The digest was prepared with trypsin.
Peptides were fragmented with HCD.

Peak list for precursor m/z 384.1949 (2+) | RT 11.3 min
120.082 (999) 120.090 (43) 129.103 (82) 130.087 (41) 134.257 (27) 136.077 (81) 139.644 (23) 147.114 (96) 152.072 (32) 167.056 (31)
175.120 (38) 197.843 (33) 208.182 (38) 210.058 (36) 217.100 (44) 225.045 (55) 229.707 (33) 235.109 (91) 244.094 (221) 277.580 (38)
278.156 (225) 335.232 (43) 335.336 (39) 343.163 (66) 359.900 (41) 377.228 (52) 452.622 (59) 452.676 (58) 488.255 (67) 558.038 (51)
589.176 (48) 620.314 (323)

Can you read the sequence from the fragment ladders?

A precursor at m/z 384.1949 with charge 2+ means a neutral mass of 766.375 Da.

Beginning at water plus a proton (19.018), read the y ions from the C-terminus:
y1 147.114: +128.096 = K
y2 278.156: +131.042 = M
y3 377.228: +99.072 = V
y5 620.314: +243.086 = possibly D + Q, or E + N, or G + W
Step from the last y ion to MH+: 147.07 = F

Combined: F<243.086>VMK. These steps give only the mass of each gap.

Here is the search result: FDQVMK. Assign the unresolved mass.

DQ weighs 243.086, for the gap of 243.086.
Whole peptide: calculated 766.368 Da, measured 766.375.

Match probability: 90%
Fragment ions:
120.08 → imm F
129.10 → y1-H2O
130.09 → y1-NH3
147.11 → y1
235.11 → a2
244.09 → internal DQ
278.16 → y2
343.16 → internal DQV
377.23 → y3
488.26 → y4-NH3
620.31 → y5